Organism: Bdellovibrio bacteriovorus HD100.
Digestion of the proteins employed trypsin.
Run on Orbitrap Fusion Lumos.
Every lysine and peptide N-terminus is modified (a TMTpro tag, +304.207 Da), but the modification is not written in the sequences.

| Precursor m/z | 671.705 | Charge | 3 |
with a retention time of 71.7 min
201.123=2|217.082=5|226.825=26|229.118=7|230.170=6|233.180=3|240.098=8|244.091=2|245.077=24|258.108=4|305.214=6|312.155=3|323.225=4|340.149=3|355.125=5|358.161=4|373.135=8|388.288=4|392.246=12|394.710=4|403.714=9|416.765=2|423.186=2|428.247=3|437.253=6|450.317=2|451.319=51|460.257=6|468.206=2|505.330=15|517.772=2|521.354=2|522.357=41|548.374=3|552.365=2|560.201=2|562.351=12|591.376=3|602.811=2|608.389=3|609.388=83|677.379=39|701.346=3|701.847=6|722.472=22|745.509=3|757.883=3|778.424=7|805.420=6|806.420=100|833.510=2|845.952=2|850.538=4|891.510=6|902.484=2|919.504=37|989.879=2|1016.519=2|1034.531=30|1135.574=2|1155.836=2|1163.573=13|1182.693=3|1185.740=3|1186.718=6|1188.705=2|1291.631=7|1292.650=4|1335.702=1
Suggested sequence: SLGDEIDEQLSAK (confident, 99%)
Mods: only the fixed ones
Formula: C74[13C]14H147N17[15N]4O31
Theoretical neutral mass: 2012.0923 Da
Fragment annotation: 201.123 = internal LS, 217.082 = internal DE-CO, 229.118 = internal ID, 240.098 = internal EQ-H2O, 245.077 = internal DE, 258.108 = internal EQ, 305.214 = cleaved tag, 340.149 = internal DEI-H2O, 355.125 = internal DEQ-H2O, 358.161 = internal DEI, 373.135 = internal DEQ, 392.246 = b1, 416.765 = y5-H2O 2+, 451.319 = y1, 505.330 = b2, 522.357 = y2, 562.351 = b3, 591.376 = y3-H2O, 609.388 = y3, 677.379 = b4, 722.472 = y4, 778.424 = a5, 806.420 = b5, 833.510 = y5-NH3, 850.538 = y5, 891.510 = a6, 919.504 = b6, 1016.519 = b7-H2O, 1034.531 = b7, 1135.574 = a8, 1163.573 = b8, 1291.631 = b9